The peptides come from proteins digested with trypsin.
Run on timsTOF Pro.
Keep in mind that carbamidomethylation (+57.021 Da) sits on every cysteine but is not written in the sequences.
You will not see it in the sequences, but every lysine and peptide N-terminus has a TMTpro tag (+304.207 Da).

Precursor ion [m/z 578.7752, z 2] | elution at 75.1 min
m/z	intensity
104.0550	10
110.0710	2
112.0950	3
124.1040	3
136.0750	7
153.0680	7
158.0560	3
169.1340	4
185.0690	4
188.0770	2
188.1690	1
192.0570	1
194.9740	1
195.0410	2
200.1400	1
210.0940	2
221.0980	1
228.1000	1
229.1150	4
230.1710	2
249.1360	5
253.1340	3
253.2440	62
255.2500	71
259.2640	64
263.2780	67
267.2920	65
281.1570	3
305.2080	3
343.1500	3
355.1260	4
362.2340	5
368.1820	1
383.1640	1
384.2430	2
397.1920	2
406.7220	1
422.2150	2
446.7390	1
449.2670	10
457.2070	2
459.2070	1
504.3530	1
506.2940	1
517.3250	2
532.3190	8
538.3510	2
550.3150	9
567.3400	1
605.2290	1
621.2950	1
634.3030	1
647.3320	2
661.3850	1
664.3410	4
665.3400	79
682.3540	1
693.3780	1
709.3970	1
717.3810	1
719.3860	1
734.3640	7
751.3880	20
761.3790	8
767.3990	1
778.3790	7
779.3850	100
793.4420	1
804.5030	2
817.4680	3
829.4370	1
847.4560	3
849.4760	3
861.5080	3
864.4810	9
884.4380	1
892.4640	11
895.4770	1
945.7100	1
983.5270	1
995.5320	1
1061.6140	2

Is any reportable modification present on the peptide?
No modifications to list.

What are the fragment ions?
b1 at 362.2340, b2 at 449.2670, b3 at 550.3150, b4 at 665.3400, b5 at 779.3850, b6 at 892.4640, b4-H2O at 647.3320, b5-H2O at 761.3790, a5 at 751.3880, imm M at 104.0550

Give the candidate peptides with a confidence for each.
GSTDNLMD
Estimated probability: 0.95

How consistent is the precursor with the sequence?
Theory gives m/z 578.7774; the error is then -3.8 ppm.